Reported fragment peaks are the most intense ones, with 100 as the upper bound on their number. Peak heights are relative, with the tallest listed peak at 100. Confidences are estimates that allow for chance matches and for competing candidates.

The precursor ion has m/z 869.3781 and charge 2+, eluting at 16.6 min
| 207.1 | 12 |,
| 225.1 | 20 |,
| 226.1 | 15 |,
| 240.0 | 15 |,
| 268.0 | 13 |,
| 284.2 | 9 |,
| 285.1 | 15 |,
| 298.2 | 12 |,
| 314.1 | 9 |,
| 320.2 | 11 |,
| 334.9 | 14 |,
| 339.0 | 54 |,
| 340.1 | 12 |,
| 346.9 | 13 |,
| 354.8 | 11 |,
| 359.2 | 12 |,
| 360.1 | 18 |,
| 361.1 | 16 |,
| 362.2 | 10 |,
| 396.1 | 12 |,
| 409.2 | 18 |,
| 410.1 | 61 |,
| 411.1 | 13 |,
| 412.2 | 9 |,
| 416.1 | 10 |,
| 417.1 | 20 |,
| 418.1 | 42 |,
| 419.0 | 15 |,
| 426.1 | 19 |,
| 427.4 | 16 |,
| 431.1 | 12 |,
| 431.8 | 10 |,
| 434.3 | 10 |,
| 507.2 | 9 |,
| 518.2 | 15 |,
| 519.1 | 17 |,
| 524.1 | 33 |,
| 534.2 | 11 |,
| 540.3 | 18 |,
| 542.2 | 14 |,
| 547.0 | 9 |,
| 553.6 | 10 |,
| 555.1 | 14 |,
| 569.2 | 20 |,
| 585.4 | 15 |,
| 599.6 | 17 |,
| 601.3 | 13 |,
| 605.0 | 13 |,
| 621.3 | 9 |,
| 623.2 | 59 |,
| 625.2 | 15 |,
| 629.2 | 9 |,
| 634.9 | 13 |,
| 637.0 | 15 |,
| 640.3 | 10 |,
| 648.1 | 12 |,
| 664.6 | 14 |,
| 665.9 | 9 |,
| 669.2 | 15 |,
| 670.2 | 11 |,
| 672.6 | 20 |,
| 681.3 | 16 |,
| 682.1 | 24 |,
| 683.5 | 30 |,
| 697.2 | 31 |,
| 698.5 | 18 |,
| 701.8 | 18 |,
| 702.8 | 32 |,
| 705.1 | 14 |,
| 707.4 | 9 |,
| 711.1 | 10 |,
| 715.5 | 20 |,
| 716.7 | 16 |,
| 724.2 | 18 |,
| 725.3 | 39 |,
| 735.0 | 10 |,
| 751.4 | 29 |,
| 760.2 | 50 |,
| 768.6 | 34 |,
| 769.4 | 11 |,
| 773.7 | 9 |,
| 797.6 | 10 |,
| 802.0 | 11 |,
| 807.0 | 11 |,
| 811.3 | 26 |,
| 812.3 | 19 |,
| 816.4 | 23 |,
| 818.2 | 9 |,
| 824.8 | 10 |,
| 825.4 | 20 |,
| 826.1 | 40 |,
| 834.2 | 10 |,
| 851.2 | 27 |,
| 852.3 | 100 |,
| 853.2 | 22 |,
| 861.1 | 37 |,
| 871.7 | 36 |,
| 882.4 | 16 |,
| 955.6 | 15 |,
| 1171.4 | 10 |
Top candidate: SSQQHEEENQNHSIA [0.98]
Mods: none
Elemental formula: C68H104N24O30
Precursor mass error: +3.8 ppm
Explained intensity: 10%
Backbone bonds with an ion: 5 of 14
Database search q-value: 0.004
Measured neutral mass: 1736.742 Da
Fragment ions: 826.1 (y14++); 768.6 (b13++); 697.2 (b6); 540.3 (a5); 427.4 (y4); 285.1 (b3-H2O); 669.2 (y6 or a6); 431.1 (b4)

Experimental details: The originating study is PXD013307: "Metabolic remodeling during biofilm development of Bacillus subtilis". Organism(s): Bacillus subtilis subsp. subtilis NCIB 3610 = ATCC 6051 = DSM 10. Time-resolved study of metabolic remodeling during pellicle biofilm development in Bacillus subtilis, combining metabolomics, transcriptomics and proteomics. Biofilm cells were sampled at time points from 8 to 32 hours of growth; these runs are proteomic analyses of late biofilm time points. Sample details: strain: NCIB 3610; material: pellicle biofilm cells; time: 28 h. Enzyme: trypsin. Fragmentation was carried out by HCD. Low-resolution MS/MS; allow 0.5 m/z on fragment masses.